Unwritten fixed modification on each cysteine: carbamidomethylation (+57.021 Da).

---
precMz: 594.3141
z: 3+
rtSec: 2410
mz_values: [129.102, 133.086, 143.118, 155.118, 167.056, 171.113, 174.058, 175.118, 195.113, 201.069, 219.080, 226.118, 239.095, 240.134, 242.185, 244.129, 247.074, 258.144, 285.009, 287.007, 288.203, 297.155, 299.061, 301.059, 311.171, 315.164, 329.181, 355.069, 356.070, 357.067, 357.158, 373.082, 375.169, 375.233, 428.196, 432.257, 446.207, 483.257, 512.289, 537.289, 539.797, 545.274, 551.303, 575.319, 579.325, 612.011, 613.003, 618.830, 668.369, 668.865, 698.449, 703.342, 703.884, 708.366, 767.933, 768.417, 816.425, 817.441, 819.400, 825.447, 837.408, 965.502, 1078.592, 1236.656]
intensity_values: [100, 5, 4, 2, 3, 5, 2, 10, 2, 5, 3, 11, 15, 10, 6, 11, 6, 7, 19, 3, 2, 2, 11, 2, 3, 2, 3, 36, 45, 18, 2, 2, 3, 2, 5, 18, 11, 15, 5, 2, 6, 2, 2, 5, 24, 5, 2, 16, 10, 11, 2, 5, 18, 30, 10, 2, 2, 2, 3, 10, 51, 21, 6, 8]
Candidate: MDKAVSALKEEFGSLR - secure
Modified residues: none
Formula: C77H129N21O25S
Intensity explained: 55%
Bond coverage: 15 of 15
Stretches of unproven order: none
Ions assigned:
- 143.118: internal AV-CO
- 171.113: internal AV
- 175.118: y1+
- 219.080: a2+
- 240.134: internal KE-H2O
- 242.185: internal LK
- 244.129: internal DK
- 247.074: b2+
- 258.144: internal KE
- 288.203: y2+
- 315.164: internal DKA
- 329.181: internal AVSA
- 357.158: b3-H2O+
- 375.169: b3+
- 375.233: y3+
- 428.196: b4-H2O+
- 432.257: y4+
- 446.207: b4+
- 483.257: y8++
- 512.289: y14+++
- 537.289: b10++
- 539.797: y9++
- 545.274: b5+
- 575.319: y10++
- 579.325: y5+
- 618.830: y11++
- 668.369: y12++
- 668.865: y12++ iso1
- 703.342: b7+
- 703.884: y13++
- 708.366: y6+
- 767.933: y14++
- 816.425: b8+
- 819.400: y7-H2O+
- 825.447: y15++
- 837.408: y7+
- 965.502: y8+
- 1078.592: y9+
- 1236.656: y11+

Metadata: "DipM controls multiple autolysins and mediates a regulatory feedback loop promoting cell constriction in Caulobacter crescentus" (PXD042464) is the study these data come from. Derived from Caulobacter vibrioides. enzyme=trypsin. Acquired on Q Exactive Plus with HCD.